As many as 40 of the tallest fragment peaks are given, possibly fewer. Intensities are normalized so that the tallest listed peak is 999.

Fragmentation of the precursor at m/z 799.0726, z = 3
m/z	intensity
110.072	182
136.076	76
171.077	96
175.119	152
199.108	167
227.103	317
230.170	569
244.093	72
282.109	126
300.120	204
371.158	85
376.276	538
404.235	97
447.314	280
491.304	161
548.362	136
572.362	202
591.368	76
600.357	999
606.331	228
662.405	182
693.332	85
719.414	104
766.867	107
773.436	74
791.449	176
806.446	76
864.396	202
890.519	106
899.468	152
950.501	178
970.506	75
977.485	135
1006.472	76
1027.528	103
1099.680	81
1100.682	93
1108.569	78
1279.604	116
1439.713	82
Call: (+42.01)-ASLGGQHGNISTNPEVENTAK(+229.16)
Estimated confidence: 99%
Modified residues: acetylation on the N-terminus and a TMT 6/10/11-plex tag on K21
Monoisotopic mass: 2394.1978 Da
Precursor error: -0.8 ppm
Intensity explained: 39%
Cleavages seen: 10 of 20
Measured neutral mass: 2394.196 Da
Stretches of unproven order: A1-H7, G8-N9, S11-N13, P14-E15
Annotated peaks:
- 376.276: y1
- 447.314: y2
- 548.362: y3
- 662.405: y4
- 791.449: y5
- 890.519: y6
- 693.332: b7
- 864.396: b9
- 977.485: b10
- 1279.604: b13
- 773.436: y5-H2O
- 110.072: imm H
- 230.170: intact tag
Probable co-eluting peptide: (+229.16)-SSPVPSDAGSTASAGSSIDDK(+229.16) (3+), giving b2 404.235, y2 491.304, b4 600.357, y3 606.331, y4 719.414, y5 806.446, b7 899.468, y7 950.501, b8 970.506, b9 1027.528, y9 1108.569

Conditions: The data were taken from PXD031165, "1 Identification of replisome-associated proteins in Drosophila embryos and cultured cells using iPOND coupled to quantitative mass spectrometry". The sample analysed here came from Drosophila melanogaster. Recorded for this sample: extract: iPOND streptavidin pull-down of EdU-labelled nascent chromatin; multiplexed conditions: EdU pulse and thymidine chase replicates. The proteins were cleaved with trypsin. Fragmentation: HCD.